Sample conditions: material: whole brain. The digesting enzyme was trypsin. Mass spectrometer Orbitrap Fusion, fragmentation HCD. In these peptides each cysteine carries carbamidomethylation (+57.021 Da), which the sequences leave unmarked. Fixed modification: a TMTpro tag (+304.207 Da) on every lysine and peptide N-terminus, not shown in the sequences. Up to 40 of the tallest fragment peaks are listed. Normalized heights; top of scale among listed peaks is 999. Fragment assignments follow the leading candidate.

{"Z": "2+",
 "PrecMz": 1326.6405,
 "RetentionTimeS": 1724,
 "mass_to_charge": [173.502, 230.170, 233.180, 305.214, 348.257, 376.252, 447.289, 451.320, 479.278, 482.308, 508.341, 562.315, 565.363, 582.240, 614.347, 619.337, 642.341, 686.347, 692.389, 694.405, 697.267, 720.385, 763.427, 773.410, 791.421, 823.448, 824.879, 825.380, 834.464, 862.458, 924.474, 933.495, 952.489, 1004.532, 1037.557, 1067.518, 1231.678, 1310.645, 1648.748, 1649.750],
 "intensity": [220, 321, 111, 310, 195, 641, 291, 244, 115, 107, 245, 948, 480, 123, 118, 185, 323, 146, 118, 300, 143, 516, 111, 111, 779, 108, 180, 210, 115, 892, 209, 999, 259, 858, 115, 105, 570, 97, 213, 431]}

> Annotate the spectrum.
ion	m/z
b8	933.495
b3	562.315
b7	862.458
b9	1004.532
b6	791.421
b1	376.252
b5	720.385
y3	565.363
intact tag	305.214
y4	694.405
b2	447.289
y6	952.489
y2	508.341
y1	451.320
y12	1648.748
y12²⁺ M+1	825.380
a1	348.257
b4	619.337
y12²⁺	824.879
int(PPEEED)	697.267
int(PPEEE)	582.240
a5	692.389
a7	834.464
b6-H2O	773.410
a6	763.427
y5	823.448
y7	1067.518

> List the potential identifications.
AADGTAAAAPPEEEDEEEGGK (confidence 99%)

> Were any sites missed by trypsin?
No missed sites.